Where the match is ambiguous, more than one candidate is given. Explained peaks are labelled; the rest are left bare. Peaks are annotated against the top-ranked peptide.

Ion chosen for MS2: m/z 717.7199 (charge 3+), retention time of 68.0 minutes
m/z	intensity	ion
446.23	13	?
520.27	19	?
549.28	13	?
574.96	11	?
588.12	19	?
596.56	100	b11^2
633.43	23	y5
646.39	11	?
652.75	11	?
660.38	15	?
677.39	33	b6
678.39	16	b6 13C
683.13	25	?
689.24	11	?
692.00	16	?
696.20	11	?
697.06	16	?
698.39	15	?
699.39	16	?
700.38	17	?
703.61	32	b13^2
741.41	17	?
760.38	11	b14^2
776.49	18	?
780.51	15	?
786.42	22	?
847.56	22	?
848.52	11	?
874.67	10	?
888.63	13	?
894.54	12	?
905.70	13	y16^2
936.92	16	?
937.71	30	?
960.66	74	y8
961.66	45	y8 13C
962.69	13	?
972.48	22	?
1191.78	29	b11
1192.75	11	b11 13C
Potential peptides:
  LLDMGFEASINTILEFLPK - 90%
Molecular formula: C100H159N21O29S | Calculated mass: 2150.1333 Da | Precursor error: +2.1 ppm | Cleavages seen: 5 of 18 | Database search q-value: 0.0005 | Precursor neutral mass: 2150.138 Da

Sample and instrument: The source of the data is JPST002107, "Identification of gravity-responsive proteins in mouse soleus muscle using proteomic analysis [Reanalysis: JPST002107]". Species sampled: Mus musculus. The proteins were cleaved with trypsin. These are CID spectra acquired on LTQ Orbitrap Elite. MS2 resolution: low (0.5 m/z tolerance).